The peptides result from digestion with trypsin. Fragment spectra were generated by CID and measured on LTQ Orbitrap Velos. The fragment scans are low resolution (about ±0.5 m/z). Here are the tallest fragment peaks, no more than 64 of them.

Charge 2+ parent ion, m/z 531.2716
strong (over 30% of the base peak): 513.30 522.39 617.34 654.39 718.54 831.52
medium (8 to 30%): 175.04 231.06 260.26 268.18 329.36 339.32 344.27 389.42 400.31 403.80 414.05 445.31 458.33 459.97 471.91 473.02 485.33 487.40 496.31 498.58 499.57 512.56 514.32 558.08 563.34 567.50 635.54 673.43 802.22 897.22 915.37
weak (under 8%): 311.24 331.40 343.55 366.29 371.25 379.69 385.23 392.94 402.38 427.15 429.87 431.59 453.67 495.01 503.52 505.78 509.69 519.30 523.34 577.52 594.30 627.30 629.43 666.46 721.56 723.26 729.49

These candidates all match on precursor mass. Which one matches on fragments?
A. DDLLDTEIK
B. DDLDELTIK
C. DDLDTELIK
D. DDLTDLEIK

Candidate D, DDLTDLEIK.

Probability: 99%
Peak labels: precursor-H2O^2+ at 522.39; y6 at 718.54; y7 at 831.52; y5 at 617.34; b4 at 445.31; b8 at 915.37; b7 at 802.22; b3 at 344.27; b6 at 673.43; y3 at 389.42; y2 at 260.26; y4-NH3 at 485.33; b2 at 231.06; b4-H2O at 427.15; y3-H2O at 371.25